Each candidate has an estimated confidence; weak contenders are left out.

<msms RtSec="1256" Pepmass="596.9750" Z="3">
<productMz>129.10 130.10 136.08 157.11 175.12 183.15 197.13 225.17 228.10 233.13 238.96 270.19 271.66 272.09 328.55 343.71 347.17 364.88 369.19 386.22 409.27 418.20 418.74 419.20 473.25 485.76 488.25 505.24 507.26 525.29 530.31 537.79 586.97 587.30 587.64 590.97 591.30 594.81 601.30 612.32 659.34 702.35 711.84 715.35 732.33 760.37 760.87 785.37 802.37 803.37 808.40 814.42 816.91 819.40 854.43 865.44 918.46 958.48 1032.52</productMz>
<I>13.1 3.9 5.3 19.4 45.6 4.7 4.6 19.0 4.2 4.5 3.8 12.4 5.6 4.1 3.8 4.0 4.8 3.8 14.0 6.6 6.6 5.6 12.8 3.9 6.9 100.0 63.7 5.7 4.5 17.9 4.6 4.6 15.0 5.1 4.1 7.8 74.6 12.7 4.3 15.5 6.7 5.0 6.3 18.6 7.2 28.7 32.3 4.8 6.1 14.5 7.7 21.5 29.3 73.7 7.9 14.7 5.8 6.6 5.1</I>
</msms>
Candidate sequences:
* RLPYSSDVNQSPNRR (99%)
Elemental formula: C74H121N27O25
Calculated monoisotopic mass: 1787.9027 Da
Precursor error: +0.3 ppm
Intensity explained: 59%
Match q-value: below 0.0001
Neutral mass: 1787.903 Da
Residues whose order the peaks leave open: S5-D7, Q10-S11, P12-R14
Matched peaks: [(136.08, "Imm-Y"), (157.11, "y1-H2O"), (175.12, "y1"), (270.19, "b2"), (271.66, "y4 2+"), (485.76, "y8 2+"), (525.29, "y4-NH3"), (530.31, "b4"), (590.97, "prec-H2O 3+"), (591.30, "prec-NH3 3+"), (612.32, "y5-NH3"), (711.84, "y12 2+"), (760.37, "y13 2+"), (760.87, "y13 2+ 13C"), (802.37, "b7-NH3"), (808.40, "y14-NH3 2+"), (816.91, "y14 2+"), (819.40, "b7"), (854.43, "y7-NH3"), (918.46, "b8"), (1032.52, "b9")]

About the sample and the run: Species sampled: Arabidopsis thaliana. Recorded for this sample: material: seedlings; genotype: expressing LTi6b-GFP; treatment: control bait LTi6b-GFP; time: 10 days old; extract: GFP-Trap immunoprecipitation, on-bead trypsin digest. Digestion was done with trypsin. Instrument = Q Exactive; fragmentation = HCD.